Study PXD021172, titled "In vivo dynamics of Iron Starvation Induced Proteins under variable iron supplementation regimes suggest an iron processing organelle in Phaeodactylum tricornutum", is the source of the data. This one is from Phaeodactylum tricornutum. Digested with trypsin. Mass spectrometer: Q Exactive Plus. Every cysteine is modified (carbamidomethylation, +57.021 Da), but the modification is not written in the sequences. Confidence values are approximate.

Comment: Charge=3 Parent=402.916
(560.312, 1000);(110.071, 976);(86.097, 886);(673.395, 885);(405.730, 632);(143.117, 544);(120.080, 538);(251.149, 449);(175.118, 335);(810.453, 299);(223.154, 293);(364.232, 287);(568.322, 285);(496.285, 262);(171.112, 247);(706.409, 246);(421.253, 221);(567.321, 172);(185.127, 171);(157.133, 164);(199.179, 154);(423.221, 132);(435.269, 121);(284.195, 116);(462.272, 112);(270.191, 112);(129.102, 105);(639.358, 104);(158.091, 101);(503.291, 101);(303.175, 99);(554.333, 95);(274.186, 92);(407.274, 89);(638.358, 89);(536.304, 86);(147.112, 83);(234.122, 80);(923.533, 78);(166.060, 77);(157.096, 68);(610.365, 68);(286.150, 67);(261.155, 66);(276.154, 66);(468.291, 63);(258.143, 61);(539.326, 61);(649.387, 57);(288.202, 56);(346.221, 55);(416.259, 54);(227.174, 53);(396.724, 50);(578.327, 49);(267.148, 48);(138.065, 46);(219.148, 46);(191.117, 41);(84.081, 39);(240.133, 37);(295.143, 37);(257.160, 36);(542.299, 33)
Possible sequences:
1. VALLHLGSLGAR	0.99
Modifications: none
Chemical formula: C54H95N17O14
Bond coverage: 10 of 11
Order not fixed by the main ion series: G10-A11
Fragment annotation:
175.118 y1
303.175 y3
416.259 y4
503.291 y5
560.312 y6
673.395 y7
810.453 y8
405.730 y8^2
923.533 y9
462.272 y9^2
554.333 y11^2
171.112 b2
284.195 b3
158.091 y1-NH3
286.150 y3-NH3
542.299 y6-H2O
396.724 y8-H2O^2
143.117 a2
157.133 int AL-CO
185.127 int AL
199.179 int LL-CO
223.154 int LH-CO
227.174 int LL
240.133 int LGS-H2O
251.149 int LH
258.143 int LGS
364.232 int LLH
435.269 int ALLH
86.097 immonium L/I
110.071 immonium H
Apparently also in the isolation window: RLPEAAFFVR (3+), giving b2 270.191, y2 274.186, y3 421.253, b4 496.285, b5 567.321, y4 568.322, b6 638.358, y5 639.358